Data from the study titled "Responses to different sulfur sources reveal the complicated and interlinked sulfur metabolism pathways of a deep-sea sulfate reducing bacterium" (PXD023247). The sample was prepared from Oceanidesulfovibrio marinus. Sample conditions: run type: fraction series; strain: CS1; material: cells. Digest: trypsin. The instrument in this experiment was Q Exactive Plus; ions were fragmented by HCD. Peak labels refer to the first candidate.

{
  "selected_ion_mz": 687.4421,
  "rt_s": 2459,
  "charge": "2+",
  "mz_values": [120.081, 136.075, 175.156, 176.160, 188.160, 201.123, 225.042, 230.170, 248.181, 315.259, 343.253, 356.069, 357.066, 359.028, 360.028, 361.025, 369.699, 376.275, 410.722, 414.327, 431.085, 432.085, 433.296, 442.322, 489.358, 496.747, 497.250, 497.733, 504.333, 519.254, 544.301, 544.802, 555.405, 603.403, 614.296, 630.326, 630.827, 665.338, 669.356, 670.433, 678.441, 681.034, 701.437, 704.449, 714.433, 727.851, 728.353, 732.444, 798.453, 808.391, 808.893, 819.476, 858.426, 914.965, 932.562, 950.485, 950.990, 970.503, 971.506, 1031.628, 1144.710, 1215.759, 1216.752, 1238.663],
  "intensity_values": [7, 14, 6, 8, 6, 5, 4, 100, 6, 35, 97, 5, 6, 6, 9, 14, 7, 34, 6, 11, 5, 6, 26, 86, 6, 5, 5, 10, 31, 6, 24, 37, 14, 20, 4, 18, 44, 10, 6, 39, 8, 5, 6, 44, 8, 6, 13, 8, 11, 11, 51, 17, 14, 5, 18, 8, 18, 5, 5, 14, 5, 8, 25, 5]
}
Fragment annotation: 376.28 (y1), 489.36 (y2), 704.45 (y5), 819.48 (y6), 932.56 (y7), 1031.63 (y8), 343.25 (b1), 442.32 (b2), 555.41 (b3), 670.43 (b4), 315.26 (a1), 414.33 (a2), 678.44 (prec-H2O^2), 230.17 (tag ion)
Peptide: [TMT6plex]-LVIDGGTLK[TMT6plex] - almost certain
Share of listed intensity explained: 47% | Backbone bonds with an ion: 6 of 8 | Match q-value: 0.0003 | Observed mass: 1372.870 Da | Cleavage: one end was not made by the enzyme